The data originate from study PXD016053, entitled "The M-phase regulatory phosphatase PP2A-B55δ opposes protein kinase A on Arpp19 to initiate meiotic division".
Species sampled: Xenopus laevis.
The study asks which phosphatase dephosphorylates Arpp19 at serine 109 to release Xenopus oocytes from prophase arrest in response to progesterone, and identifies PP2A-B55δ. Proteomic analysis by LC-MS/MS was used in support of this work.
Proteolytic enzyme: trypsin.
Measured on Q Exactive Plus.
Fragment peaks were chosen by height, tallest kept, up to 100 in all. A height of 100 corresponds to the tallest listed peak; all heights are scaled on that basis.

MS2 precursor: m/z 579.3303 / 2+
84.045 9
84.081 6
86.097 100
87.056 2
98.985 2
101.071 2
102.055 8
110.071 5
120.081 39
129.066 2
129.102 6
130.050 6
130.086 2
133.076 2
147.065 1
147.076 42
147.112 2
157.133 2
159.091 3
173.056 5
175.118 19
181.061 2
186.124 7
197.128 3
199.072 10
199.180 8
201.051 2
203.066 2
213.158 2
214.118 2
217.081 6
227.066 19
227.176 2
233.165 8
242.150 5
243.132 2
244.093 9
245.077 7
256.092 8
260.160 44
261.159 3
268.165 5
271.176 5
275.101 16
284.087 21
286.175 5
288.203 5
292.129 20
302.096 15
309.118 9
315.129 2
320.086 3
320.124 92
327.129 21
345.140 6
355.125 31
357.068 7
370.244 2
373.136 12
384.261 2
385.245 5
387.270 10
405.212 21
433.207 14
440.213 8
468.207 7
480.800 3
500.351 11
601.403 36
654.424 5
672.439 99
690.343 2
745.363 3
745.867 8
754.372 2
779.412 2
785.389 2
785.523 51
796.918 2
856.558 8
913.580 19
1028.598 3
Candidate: EDGAIATIVIR, almost certain
PTMs: none | Molecular formula: C50H88N14O17 | Calculated monoisotopic mass: 1156.6452 Da | Precursor error: +0.7 ppm | Matched intensity: 55% | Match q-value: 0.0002 | Precursor neutral mass: 1156.646 Da | Order not fixed by the main ion series: none
Peak assignments:
- 84.045: imm E-18
- 86.097: imm L/I
- 101.071: int(GA-28)
- 102.055: a1
- 129.066: int(GA)
- 173.056: int(DG)
- 175.118: y1
- 213.158: int(IV)
- 217.081: a2
- 227.066: b2-18
- 242.150: int(GAI)
- 244.093: int(DGA)
- 245.077: b2
- 268.165: int(IAT-18)
- 271.176: y2-17
- 284.087: b3-18
- 286.175: int(IAT)
- 288.203: y2
- 302.096: b3
- 345.140: a4
- 355.125: b4-18
- 370.244: y3-17
- 373.136: b4
- 384.261: y7-18^2
- 385.245: int(ATIV)
- 387.270: y3
- 468.207: b5-18
- 500.351: y4
- 601.403: y5
- 654.424: y6-18
- 672.439: y6
- 785.523: y7
- 856.558: y8
- 913.580: y9
- 1028.598: y10